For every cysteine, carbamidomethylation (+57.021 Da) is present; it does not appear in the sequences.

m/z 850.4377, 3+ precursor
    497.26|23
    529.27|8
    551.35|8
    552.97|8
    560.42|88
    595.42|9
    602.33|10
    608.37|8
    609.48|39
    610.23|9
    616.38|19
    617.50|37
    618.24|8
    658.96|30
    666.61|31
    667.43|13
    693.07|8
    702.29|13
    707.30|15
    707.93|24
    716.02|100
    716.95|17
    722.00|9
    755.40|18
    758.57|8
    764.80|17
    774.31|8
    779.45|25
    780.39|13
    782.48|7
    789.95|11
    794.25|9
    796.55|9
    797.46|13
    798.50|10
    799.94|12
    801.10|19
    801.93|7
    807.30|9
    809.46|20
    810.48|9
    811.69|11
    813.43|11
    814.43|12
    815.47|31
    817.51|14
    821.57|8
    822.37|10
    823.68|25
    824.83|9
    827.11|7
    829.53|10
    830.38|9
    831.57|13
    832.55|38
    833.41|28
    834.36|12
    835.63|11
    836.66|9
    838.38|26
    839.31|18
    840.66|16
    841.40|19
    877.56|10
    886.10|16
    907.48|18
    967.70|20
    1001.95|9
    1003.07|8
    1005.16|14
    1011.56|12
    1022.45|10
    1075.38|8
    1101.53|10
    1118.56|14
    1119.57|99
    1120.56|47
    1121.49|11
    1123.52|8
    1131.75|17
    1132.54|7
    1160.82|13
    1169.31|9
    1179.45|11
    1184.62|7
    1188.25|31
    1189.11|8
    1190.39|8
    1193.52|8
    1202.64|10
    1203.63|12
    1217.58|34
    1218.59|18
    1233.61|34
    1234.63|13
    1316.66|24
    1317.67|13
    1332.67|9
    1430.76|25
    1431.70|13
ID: IVEQGPHDELVVNPDGAYSQLIR - 0.99
Chemical formula: C112H177N31O37; Calculated mass: 2548.2922 Da; Neutral mass: 2548.291 Da; Stretches of unproven order: I1-V2, E3-L10, G16-A17, Q20-L21
What each peak is:
529.27  y4
609.48  b11^2
616.38  y5
617.50  y11^2
658.96  b12^2
666.61  y12^2
716.02  b13^2
779.45  y6
780.39  y6 13C
886.10  b17^2 or y16-H2O^2
907.48  y8
967.70  b18^2
1022.45  y9
1101.53  b10-NH3 or y10-H2O
1118.56  b10
1119.57  y10
1120.56  y10 13C
1131.75  b21^2
1169.31  y21^2
1188.25  b22^2
1217.58  b11
1233.61  y11
1234.63  y11 13C
1316.66  b12
1317.67  b12 13C
1332.67  y12
1430.76  b13

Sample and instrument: Protease used: trypsin. Frag. method: CID. Low-resolution MS/MS; allow 0.5 m/z on fragment masses.